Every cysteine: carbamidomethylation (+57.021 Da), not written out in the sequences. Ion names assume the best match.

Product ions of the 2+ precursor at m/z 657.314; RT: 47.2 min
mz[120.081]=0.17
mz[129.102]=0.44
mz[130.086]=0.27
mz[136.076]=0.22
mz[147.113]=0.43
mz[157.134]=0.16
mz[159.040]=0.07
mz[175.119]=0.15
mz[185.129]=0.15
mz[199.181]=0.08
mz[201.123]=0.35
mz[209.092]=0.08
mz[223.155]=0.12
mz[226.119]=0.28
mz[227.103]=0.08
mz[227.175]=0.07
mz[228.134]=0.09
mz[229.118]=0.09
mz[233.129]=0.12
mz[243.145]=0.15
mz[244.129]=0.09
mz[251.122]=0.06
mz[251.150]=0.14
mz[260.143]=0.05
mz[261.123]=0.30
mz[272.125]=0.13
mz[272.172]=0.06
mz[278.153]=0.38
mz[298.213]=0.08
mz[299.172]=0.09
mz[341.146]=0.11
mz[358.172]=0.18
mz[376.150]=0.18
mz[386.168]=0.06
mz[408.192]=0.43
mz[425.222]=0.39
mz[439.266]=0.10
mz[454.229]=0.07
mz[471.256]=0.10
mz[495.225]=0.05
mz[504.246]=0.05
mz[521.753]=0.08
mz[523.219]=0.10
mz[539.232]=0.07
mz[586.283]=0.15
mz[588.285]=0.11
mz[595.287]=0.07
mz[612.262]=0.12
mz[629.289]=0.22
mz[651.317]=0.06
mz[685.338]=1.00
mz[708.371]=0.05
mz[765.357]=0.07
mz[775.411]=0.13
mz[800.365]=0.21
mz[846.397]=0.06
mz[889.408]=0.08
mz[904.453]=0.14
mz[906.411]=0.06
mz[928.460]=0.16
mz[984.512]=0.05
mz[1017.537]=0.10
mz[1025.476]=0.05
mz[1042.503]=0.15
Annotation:
* 147.113 = y1 +K
* 278.153 = y2 +M
* 425.222 = y3 +F
* 588.285 = y4 +Y
* 685.338 = y5 +P
* 800.365 = y6 +D
* 928.460 = y7 +K
* 1042.503 = y8 +N
* 521.753 = y8(2+)
* 159.040 = b1 +(carb)-D
* 272.125 = b2 +I
* 386.168 = b3 +N
* 629.289 = b5 +KD
* 889.408 = b7 +PY
* 129.102 = y1-18
* 130.086 = y1-17
* 260.143 = y2-18
* 261.123 = y2-17
* 408.192 = y3-17
* 1025.476 = y8-17
* 612.262 = b5-17
* 244.129 = a2
* 358.172 = a3
* 228.134 = int. IN
* 243.145 = int. NK
* 376.150 = int. DPY
* 471.256 = int. INKD
* 504.246 = int. KDPY
* 523.219 = int. DPYF
* 539.232 = int. PYFM
* 120.081 = immonium F
* 136.076 = immonium Y
Top hit: (carb)-DINKDPYFMK, probability 99%
PTMs: carbamylation on the N-terminus; Theoretical neutral mass: 1312.6122 Da; Explained intensity: 66%; Backbone bonds with an ion: 9 of 9; Source protein: Splicing factor 3A subunit 2 (SF3A2, Q15428); Position in protein: 39-48; Taxon: Homo sapiens; Order not shown by the fragments: none

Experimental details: Origin (species): Homo sapiens. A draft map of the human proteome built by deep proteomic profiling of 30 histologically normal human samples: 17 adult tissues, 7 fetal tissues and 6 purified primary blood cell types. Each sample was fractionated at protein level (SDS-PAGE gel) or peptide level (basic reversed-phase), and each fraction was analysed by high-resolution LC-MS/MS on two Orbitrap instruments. Experimental condition: clinical group: histologically normal; time: adult; material: CD4+ T cells; extract: basic reversed-phase peptide fractionation; method: basic reversed-phase fractionation, LTQ Orbitrap Elite; fraction: 16. How were the ions fragmented? By HCD.